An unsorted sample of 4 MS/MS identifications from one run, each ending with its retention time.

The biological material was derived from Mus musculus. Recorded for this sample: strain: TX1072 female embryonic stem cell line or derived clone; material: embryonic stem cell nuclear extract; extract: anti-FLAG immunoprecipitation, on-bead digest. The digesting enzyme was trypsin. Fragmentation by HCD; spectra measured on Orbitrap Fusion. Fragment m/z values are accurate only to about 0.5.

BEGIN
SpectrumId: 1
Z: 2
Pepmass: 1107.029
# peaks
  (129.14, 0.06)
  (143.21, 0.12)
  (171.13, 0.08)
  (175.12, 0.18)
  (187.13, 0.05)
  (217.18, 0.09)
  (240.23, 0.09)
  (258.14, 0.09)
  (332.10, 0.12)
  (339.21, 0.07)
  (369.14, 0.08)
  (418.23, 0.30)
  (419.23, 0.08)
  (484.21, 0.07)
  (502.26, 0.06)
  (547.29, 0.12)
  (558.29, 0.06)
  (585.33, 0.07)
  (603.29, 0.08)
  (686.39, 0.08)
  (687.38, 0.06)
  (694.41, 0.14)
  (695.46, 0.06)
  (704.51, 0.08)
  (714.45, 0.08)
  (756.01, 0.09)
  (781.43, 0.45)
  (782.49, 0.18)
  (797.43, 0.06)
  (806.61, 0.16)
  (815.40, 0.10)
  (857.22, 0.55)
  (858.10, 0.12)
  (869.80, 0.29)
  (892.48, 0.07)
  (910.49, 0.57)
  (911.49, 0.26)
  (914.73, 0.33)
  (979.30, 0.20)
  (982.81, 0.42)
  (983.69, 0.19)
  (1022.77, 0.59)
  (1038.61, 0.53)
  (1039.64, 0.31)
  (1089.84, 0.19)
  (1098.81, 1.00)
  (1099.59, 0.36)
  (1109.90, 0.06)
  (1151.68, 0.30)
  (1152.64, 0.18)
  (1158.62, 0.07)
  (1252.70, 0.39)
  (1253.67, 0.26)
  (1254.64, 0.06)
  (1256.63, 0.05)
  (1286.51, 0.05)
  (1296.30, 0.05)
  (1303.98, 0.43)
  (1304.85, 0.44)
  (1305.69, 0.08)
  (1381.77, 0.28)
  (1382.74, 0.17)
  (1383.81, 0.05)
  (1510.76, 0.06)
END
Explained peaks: y1 at 175.12, y4 at 418.23, y5 at 547.29, y6 at 694.41, y7 at 781.43, y8 at 910.49, y9 at 1038.61, y10 at 1151.68, y11 at 1252.70, y12 at 1381.77, y13 at 1510.76, y13(2+) at 756.01, y14(2+) at 806.61, y15(2+) at 857.22, b2 at 171.13, b3 at 258.14, y8-18 at 892.48, y14-18(2+) at 797.43, b3-18 at 240.23, b4-18 at 369.14, b5-17 at 484.21, b6-17 at 585.33, b7-17 at 686.39, b8-17 at 815.40, b11-17 at 1158.62, a2 at 143.21, y4+i at 419.23, y6+i at 695.46, y7+i at 782.49, y8+i at 911.49, y9+i at 1039.64, y10+i at 1152.64, y11+i at 1253.67, y12+i at 1382.74
Proposed sequence: GLSENTTEETLKESFEGSVR (very strong, 99%)
RT: 54.5 min

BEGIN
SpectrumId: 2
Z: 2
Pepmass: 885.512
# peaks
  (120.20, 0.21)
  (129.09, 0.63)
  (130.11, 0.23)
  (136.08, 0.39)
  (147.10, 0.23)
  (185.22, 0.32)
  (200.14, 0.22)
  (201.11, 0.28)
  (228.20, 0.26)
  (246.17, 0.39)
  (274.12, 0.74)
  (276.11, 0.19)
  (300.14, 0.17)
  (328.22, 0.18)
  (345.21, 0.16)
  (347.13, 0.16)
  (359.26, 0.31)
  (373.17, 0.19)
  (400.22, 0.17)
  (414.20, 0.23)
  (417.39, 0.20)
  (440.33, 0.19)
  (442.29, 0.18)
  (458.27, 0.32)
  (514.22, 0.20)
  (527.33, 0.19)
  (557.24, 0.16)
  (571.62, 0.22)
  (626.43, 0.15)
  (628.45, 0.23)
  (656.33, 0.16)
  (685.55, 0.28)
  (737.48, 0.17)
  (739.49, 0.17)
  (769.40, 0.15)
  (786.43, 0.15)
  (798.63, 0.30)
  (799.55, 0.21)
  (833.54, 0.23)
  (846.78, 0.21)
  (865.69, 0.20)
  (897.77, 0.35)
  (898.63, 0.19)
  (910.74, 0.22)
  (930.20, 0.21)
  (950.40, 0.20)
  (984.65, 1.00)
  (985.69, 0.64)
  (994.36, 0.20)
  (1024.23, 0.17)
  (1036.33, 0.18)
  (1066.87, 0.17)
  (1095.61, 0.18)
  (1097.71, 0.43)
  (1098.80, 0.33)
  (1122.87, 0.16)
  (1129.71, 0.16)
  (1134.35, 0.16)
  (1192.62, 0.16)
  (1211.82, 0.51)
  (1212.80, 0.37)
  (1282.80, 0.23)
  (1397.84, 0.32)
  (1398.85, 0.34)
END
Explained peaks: y1 at 147.10, y3 at 359.26, y4 at 458.27, y6 at 685.55, y7 at 798.63, y8 at 897.77, y9 at 984.65, y10 at 1097.71, y11 at 1211.82, y12 at 1282.80, y13 at 1397.84, b3 at 274.12, b4 at 373.17, b8 at 786.43, y1-18 at 129.09, y2-18 at 228.20, y4-18 at 440.33, b7-17 at 656.33, b8-17 at 769.40, a4 at 345.21, y2 or a3 at 246.17, y8+i at 898.63, y9+i at 985.69, y10+i at 1098.80, y11+i at 1212.80, y13+i at 1398.85
Proposed sequence: GCIVDANLSVLNLVIVK (very strong, 99%)
RT: 108.2 min

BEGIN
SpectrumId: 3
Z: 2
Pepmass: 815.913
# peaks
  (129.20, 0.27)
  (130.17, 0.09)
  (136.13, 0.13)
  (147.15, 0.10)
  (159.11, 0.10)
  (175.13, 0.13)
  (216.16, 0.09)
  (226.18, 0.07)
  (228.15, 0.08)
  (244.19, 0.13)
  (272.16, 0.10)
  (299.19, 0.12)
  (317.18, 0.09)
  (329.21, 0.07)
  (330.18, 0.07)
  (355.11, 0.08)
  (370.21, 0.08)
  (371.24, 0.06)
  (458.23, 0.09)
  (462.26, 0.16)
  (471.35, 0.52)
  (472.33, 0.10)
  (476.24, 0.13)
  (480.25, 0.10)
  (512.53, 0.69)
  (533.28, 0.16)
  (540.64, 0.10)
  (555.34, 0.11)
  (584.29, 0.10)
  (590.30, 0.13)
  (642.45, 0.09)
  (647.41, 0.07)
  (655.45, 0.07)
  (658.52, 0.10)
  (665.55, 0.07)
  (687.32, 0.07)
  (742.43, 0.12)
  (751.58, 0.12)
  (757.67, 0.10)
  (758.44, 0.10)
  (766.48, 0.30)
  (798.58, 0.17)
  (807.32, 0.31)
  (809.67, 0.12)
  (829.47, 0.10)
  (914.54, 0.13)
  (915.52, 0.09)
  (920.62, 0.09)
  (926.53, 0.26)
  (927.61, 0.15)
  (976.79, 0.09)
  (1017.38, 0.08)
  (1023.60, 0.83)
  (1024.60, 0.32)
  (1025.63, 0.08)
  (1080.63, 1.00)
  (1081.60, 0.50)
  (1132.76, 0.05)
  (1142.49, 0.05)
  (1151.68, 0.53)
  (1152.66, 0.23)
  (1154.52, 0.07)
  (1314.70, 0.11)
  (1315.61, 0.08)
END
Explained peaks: y1 at 175.13, y4 at 471.35, y5 at 584.29, y6 at 655.45, y7 at 742.43, y8 at 829.47, y9 at 926.53, y10 at 1023.60, y10(2+) at 512.53, y11 at 1080.63, y12 at 1151.68, y13 at 1314.70, b2 at 159.11, b3 at 216.16, b4 at 317.18, b5 at 480.25, b4-18 at 299.19, b5-18 at 462.26, b6-18 at 533.28, b7-18 at 590.30, b8-18 at 687.32, b13-18 at 1142.49, parent-18(2+) at 807.32, imm. Y at 136.13, y4+i at 472.33, y9+i at 927.61, y10+i at 1024.60, y11+i at 1081.60, y12+i at 1152.66, y13+i at 1315.61
Proposed sequence: ASGTYAGPPSSALPAQR (very strong, 99%)
RT: 29.1 min

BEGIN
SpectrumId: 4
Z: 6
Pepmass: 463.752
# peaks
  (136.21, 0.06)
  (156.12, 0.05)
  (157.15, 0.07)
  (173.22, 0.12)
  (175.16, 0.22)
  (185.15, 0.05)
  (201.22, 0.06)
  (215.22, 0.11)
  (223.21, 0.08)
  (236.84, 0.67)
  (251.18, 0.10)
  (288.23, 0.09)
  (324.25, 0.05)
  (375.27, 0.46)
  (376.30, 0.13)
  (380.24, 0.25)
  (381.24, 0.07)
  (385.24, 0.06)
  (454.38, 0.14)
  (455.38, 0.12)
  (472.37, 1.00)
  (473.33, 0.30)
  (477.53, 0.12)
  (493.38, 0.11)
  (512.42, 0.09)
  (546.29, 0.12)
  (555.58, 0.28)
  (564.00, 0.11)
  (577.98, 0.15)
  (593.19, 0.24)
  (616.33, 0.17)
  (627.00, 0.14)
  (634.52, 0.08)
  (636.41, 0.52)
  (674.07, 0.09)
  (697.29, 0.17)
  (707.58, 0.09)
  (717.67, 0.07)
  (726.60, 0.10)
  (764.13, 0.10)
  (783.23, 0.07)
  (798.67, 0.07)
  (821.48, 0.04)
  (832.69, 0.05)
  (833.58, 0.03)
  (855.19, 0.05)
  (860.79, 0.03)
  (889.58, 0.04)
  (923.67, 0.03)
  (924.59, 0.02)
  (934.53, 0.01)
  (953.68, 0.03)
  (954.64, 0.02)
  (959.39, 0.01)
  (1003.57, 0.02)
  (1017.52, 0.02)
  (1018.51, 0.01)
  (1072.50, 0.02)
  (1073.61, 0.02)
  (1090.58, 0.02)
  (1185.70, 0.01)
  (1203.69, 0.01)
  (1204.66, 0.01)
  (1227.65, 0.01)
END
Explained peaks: y1 at 175.16, y2 at 288.23, y3 at 375.27, y4 at 472.37, y4(2+) at 236.84, b3 at 380.24, b4 at 493.38, b9 at 1017.52, b10(2+) at 577.98, b11(2+) at 634.52, b15(2+) at 860.79, b16(3+) at 593.19, b17(2+) at 953.68, b17(3+) at 636.41, b18(3+) at 674.07, y1-18 at 157.15, y4-18 at 454.38, b13-18(2+) at 726.60, a2 at 215.22, y3+i at 376.30, b3+i at 381.24, y4+i at 473.33, b9+i at 1018.51
Proposed sequence: LEHLSVSHNHLTTLHGELSSLPSLR (very strong, 99%)
RT: 42.4 min